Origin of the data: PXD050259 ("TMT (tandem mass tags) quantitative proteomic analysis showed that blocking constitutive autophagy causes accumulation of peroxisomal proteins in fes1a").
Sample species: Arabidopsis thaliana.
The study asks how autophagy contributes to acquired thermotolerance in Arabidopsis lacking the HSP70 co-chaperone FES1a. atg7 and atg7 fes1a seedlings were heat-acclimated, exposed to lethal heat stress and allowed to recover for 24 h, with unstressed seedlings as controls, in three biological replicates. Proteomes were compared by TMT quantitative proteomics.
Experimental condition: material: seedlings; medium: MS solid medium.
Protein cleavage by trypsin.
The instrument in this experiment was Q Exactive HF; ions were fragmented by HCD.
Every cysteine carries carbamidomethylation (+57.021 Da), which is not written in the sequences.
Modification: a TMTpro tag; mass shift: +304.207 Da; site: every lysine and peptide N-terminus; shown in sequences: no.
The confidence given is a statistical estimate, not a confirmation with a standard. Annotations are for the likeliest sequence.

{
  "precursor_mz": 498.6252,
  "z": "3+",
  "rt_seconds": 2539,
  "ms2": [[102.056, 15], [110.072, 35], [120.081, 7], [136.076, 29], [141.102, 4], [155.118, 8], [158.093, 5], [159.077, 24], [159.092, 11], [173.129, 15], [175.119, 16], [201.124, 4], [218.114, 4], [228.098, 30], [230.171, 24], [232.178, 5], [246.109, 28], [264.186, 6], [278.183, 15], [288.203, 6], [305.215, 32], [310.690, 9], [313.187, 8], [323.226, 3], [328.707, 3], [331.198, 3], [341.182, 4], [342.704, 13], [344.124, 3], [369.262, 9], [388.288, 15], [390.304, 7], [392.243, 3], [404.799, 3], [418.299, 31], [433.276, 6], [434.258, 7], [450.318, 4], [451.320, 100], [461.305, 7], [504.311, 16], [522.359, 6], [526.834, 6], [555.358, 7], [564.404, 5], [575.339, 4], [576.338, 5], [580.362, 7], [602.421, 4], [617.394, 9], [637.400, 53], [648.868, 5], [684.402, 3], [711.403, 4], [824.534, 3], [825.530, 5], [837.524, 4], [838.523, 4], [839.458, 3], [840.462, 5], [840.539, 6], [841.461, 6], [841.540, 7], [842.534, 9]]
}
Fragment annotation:
451.320: y1 +K
580.362: y2 +E
711.403: y3 +M
418.299: b1 +L
555.358: b2 +H
278.183: b2++
684.402: b3 +E
342.704: b3++
392.243: b4++ +V
390.304: a1
102.056: imm E
110.072: imm H
305.215: whole tag
Candidate peptides:
* LHEVMEK | 0.99
Modifications: only the fixed ones; Formula: C54[13C]14H114N12[15N]4O18S; Precursor error: -2.1 ppm; Share of listed intensity explained: 36%; Measured neutral mass: 1492.854 Da; Residues whose order the peaks leave open: none